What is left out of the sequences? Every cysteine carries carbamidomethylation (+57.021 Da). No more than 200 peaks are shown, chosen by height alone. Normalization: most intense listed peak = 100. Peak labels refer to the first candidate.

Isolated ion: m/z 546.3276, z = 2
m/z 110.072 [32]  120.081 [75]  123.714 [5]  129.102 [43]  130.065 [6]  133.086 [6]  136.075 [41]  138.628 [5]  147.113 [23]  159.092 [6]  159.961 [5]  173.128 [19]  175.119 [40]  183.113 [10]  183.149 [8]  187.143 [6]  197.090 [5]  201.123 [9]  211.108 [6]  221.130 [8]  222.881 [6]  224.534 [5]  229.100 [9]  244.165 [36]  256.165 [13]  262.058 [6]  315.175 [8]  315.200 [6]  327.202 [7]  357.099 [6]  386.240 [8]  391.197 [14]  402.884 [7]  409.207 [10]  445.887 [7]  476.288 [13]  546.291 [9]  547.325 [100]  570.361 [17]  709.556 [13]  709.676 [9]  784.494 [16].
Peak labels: none
Leading candidate: no peptide assigned

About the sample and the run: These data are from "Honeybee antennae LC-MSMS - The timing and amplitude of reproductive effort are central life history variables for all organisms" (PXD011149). The sample material stems from Apis mellifera. The digest was prepared with trypsin. Mass spectrometer used: Q Exactive.